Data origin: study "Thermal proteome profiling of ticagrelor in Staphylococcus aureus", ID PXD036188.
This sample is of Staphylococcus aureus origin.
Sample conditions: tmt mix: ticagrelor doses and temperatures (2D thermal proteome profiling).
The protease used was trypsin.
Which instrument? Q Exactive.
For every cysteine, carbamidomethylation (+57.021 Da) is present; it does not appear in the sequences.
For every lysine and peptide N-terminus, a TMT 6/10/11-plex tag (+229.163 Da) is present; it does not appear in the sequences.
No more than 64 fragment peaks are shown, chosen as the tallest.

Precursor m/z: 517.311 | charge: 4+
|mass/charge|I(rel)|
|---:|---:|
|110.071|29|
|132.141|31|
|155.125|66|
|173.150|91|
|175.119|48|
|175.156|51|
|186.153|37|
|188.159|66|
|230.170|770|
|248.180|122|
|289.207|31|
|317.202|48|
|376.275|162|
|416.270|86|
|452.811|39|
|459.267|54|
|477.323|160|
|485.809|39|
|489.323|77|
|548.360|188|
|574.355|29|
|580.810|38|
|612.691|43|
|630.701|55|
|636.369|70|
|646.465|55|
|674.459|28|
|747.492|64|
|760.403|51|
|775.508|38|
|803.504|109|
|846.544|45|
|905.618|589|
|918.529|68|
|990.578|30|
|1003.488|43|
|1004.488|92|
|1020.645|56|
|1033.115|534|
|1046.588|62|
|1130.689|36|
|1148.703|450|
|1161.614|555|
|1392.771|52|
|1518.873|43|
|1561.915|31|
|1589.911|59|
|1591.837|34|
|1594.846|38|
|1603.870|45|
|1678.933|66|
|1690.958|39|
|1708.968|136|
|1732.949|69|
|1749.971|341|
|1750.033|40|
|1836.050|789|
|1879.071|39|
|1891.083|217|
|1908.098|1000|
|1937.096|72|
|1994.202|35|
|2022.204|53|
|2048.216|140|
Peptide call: SKEDQDKATK (very high, 99%)
Chemical formula: C78[13C]16H160N18[15N]4O28
Calculated mass: 2065.2191 Da
Share of listed intensity explained: 42%
Protein match: Elastin-binding protein EbpS (ebpS, Q99U09)
Organism: Staphylococcus aureus
Precursor neutral mass: 2065.215 Da
Fragment ions: 230.170 -> tag ion | 289.207 -> a1 | 317.202 -> b1 | 376.275 -> y1 | 477.323 -> y2 | 548.360 -> y3 | 646.465 -> a2 | 674.459 -> b2 | 775.508 -> a3 | 803.504 -> b3 | 905.618 -> y4 | 918.529 -> b4 | 1020.645 -> y5 | 1046.588 -> b5 | 1130.689 -> y6-H2O | 1148.703 -> y6 | 1161.614 -> b6 | 1392.771 -> y8 | 1518.873 -> b7 | 1561.915 -> a8 | 1589.911 -> b8 | 1690.958 -> b9 | 1750.033 -> y9